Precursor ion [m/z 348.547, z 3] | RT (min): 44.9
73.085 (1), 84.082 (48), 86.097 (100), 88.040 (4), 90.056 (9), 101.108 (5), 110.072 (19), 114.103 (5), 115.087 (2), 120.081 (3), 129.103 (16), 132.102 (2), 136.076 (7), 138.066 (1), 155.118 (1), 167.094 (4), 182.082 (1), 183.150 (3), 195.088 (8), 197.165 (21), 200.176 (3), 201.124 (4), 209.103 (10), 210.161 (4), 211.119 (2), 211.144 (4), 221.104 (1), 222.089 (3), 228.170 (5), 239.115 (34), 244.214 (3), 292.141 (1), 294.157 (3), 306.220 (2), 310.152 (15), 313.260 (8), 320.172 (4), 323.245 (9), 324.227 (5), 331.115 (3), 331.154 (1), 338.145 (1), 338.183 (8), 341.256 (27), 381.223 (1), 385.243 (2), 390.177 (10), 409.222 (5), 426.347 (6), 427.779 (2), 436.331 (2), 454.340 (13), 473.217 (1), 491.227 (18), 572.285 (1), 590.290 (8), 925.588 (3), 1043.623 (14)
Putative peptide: KVIIVTHAY (high, 99%)
Elemental formula: C50H82N12O12
Calculated mass: 1042.6175 Da
Matched intensity: 79%
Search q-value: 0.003
Organism: Homo sapiens
Observed mass: 1042.619 Da
Residues whose order the peaks leave open: K1-V2, H7-A8
Marked peaks: 86.097: immonium L/I | 84.082: immonium K-NH3 | 239.115: internal-TH | 341.256: b3 | 110.072: immonium H | 491.227: y4 | 310.152: internal-THA | 1043.623: parent | 454.340: b4 | 390.177: y3 | 209.103: internal-HA | 323.245: b3-H2O | 338.183: internal-VTH | 313.260: a3 | 590.290: y5 | 136.076: immonium Y | 426.347: a4 | 409.222: internal-VTHA | 101.108: a1 | 228.170: b2 | 324.227: b3-NH3 | 201.124: internal-VT | 320.172: internal-VTH-H2O | 211.144: b2-NH3 | 210.161: b2-H2O | 200.176: a2 | 436.331: b4-H2O | 211.119: internal-TH-CO | 572.285: y5-H2O | 182.082: y1 | 292.141: internal-THA-H2O | 221.104: internal-TH-H2O | 473.217: y4-H2O

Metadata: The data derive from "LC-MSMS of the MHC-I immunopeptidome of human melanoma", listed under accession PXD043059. The origin of the sample is Homo sapiens. Conditions of this sample: extract: MHC class I immunoprecipitated peptides. Take into account that no protease digestion was applied to these peptides. The mass spectrometer used for acquisition was orbitrap.